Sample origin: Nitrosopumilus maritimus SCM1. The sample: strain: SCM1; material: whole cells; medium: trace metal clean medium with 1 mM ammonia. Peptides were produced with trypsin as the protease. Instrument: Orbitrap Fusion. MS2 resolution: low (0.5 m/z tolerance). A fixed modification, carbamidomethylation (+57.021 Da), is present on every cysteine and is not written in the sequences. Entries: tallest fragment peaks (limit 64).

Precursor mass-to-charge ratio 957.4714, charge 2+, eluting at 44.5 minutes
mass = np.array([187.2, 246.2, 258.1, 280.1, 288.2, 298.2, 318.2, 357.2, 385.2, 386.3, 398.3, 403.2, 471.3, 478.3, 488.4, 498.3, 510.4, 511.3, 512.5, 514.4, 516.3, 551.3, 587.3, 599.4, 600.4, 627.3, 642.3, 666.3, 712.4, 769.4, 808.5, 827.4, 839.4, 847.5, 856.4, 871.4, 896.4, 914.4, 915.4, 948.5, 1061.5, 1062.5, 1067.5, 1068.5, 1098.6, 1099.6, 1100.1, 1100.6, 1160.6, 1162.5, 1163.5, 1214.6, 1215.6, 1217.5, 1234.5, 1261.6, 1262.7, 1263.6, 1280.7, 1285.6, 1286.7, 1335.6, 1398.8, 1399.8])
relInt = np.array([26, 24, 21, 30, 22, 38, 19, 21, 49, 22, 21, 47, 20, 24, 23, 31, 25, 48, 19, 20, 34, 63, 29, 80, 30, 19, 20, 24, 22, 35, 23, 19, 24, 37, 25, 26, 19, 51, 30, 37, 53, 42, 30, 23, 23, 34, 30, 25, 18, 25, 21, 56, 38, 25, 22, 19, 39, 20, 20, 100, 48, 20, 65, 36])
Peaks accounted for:
mz,ion
551.3,y4
1067.5,y8
1214.6,y9 +F
1285.6,y10 +A
1398.8,y11 +I
403.2,b4
516.3,b5 +I
847.5,b8 +IAF
258.1,y2-H2O
298.2,b3-H2O
385.2,b4-H2O
498.3,b5-H2O
288.2,a3
488.4,a5
948.5,precursor-H2O(2+)
1068.5,y8 M+1
1215.6,y9 M+1
1286.7,y10 M+1
1399.8,y11 M+1
Potential peptides:
- ISDSIIAFDCQIFQEK (prob. 0.90)
Modified residues: only the fixed ones
Molecular formula: C85H132N20O28S
Theoretical neutral mass: 1912.9241 Da
Error: +2.2 ppm
Matched intensity: 39%
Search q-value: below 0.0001
Species: Nitrosopumilus maritimus
Observed mass: 1912.928 Da
Order not fixed by the main ion series: I1-S4, D9-I12, F13-K16